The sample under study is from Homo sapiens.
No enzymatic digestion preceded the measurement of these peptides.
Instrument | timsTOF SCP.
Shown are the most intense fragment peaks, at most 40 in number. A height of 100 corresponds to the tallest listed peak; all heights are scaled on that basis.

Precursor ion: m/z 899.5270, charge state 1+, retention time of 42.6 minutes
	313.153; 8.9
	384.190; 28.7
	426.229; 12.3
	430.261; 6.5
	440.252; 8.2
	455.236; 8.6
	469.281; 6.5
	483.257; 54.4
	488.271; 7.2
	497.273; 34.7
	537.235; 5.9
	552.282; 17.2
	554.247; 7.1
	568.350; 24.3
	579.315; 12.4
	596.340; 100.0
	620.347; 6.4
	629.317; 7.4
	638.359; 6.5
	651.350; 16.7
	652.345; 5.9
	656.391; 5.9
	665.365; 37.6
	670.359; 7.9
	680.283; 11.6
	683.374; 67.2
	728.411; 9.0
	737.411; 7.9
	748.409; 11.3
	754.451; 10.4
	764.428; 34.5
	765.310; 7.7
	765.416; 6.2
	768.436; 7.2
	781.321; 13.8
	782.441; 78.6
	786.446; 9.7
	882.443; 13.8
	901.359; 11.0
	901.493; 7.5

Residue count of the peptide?
A total of 9 residues.

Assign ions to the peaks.
b5 497.273; b6 596.340; b7 683.374; b8 782.441; b6-NH3 579.315; b7-H2O 665.365; b8-H2O 764.428; b8-NH3 765.416; a5 469.281; a6 568.350; a8 754.451; internal-PTN 313.153; internal-PTNA 384.190; internal-PTNAV 483.257

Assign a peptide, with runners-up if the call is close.
* IPTNAVSVV (prob. 99%)

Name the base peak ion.
The ion b6 gives the peak at m/z 596.340; it corresponds to the first 6 residues (IPTNAV), charge 1+.

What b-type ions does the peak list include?
b5, b6, b7 and b8.

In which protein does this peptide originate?
Lipopolysaccharide-responsive and beige-like anchor protein (LRBA, P50851), residues 1744 to 1752.

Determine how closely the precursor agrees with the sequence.
The expected m/z is 899.5197, making the error +8.2 ppm.